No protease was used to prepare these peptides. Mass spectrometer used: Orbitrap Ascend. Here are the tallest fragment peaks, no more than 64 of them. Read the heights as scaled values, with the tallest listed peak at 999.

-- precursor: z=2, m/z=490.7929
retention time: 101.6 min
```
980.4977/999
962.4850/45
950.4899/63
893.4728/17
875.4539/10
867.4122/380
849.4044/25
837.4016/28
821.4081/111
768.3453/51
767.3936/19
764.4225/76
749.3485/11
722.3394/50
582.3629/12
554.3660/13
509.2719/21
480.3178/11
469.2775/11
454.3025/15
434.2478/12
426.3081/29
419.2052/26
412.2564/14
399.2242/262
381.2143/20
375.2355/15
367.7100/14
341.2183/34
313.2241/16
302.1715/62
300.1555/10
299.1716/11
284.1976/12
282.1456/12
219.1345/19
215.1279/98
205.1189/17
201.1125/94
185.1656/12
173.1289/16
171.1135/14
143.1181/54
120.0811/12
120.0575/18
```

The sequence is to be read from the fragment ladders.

The precursor ion (m/z 490.7929, charge 2+) has a neutral mass of 979.571 Da.

y series, C-terminal end first, starting from the mass of water plus a proton (19.018):
y2 205.1189: +186.1011 = a gap that may be S + V (this step gives no order)
y3 302.1715: +97.0526 = P
y4 399.2242: +97.0527 = P
Step from the final y ion to the whole peptide (MH+): 581.35 = unidentified residues

b ladder, read from the N-terminal end, beginning with a proton (1.007):
b2 171.1135: +170.1062 = a gap that may be A + V, or G + L/I (this step gives no order)
b3 284.1976: +113.0841 = L/I
b4 341.2183: +57.0207 = G
b5 454.3025: +113.0842 = L/I
b6 582.3629: +128.0604 = Q

Reading, N- to C-terminus: [gap 170.1062]LGLQPP[gap 186.1011] (unresolved stretches are given as masses). Read L as L or I.

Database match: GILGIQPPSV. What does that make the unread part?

Gap 170.1062 -> GI (170.106)
Gap 186.1011 -> SV (186.100)
Total: 979.570 Da calculated, 979.571 Da from the precursor.

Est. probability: 99%
Peaks accounted for: y2 = 205.1189; y3 = 302.1715; y4 = 399.2242; b2 = 171.1135; b3 = 284.1976; b4 = 341.2183; b5 = 454.3025; b6 = 582.3629; y4-H2O = 381.2143; y5-H2O = 509.2719; a2 = 143.1181; a4 = 313.2241; a5 = 426.3081; a6 = 554.3660